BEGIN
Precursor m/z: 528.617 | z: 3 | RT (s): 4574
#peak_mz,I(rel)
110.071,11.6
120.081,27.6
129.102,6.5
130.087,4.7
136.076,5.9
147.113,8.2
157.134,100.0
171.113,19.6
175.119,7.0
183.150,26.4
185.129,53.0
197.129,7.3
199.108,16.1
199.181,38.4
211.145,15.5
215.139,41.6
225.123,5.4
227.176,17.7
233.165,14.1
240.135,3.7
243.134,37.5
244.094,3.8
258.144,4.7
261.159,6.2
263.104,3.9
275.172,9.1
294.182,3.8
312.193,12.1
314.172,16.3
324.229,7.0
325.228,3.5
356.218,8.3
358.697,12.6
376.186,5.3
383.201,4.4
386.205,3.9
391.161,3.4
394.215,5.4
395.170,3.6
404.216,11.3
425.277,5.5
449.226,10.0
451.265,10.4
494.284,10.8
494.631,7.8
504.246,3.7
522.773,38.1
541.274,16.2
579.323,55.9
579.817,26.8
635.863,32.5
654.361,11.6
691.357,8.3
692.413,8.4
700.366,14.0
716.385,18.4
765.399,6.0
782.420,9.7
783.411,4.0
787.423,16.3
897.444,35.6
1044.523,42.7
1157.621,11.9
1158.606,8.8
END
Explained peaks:
- 147.113: y1 +K
- 275.172: y3 +GA
- 404.216: y4 +E
- 541.274: y5 +H
- 654.361: y6 +L
- 782.420: y7 +Q
- 897.444: y8 +D
- 449.226: y8^2
- 1044.523: y9 +F
- 700.366: y12^2 +ELL
- 185.129: b2 +AL
- 314.172: b3 +E
- 129.102: y1-18
- 130.087: y1-17
- 258.144: y3-17
- 386.205: y4-18
- 383.201: y7-17^2
- 691.357: y12-18^2
- 157.134: a2
- 199.181: LL-28 internal
- 215.139: LE-28 internal
- 225.123: LE-18 internal
- 227.176: LL internal
- 233.165: LF-28 internal
- 243.134: LE internal
- 244.094: DQ internal
- 261.159: LF internal
- 263.104: FD internal
- 356.218: LEL internal
- 376.186: LFD internal
- 391.161: FDQ internal
- 395.170: HEGA internal
- 504.246: LFDQ internal
- 110.071: imm. H
- 120.081: imm. F
Rank 1: ALELLFDQLHEGAK
Conf.: 99%
Other possibilities: -
Modifications: none
Elemental formula: C72H114N18O22
Calculated monoisotopic mass: 1582.8355 Da
Bond coverage: 10 of 13
Source protein: Protein-L-isoaspartate(D-aspartate) O-methyltransferase (Pcmt1, P23506)
Protein positions: 68-81
Precursor neutral mass: 1582.829 Da
Peptide ends: one end was not made by the enzyme
Order not shown by the fragments: A1-L2, G12-A13

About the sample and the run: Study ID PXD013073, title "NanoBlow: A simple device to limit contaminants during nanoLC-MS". Organism of origin: Mus musculus. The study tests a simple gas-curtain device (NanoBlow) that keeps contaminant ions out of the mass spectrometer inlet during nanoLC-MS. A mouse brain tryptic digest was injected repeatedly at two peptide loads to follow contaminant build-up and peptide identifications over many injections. Recorded for this sample: material: brain tryptic digest; dose: 100 ng peptide injected. The peptides result from digestion with trypsin. The instrument was Q Exactive, and the fragmentation method was HCD.